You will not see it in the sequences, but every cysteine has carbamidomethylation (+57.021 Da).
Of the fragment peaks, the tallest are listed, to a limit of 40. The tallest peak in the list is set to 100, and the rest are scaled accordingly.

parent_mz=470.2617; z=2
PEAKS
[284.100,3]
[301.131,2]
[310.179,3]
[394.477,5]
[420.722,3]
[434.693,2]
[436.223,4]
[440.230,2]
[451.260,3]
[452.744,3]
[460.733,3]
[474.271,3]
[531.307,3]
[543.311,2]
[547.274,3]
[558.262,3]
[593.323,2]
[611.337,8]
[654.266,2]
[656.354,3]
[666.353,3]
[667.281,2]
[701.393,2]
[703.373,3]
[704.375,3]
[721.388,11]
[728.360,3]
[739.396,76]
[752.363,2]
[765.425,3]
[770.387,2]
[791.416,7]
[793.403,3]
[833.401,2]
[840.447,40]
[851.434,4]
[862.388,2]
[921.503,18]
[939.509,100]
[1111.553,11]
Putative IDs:
- VTQK[hydroxyisobutyryl]SYK (confidence 0.90)
Molecular formula: C42H70N10O14; Monoisotopic mass: 938.5073 Da; Precursor mass error: +1.6 ppm; Intensity explained: 69%; Backbone bonds with an ion: 6 of 6; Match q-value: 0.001; Neutral mass: 938.509 Da; Order not shown by the fragments: none
Labelled peaks:
939.509  parent
739.396  y5
840.447  y6
721.388  y5-H2O
611.337  y4
420.722  y6(2+)
310.179  y2
793.403  b6
543.311  b4
593.323  y4-H2O

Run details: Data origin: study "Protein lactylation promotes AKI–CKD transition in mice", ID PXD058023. Species of origin: Mus musculus. Sample conditions: material: kidney. The protease here was trypsin. The instrument in this experiment was timsTOF Pro. The peak lists were processed by MaxQuant, which moves fragments of known charge to their 1+ m/z.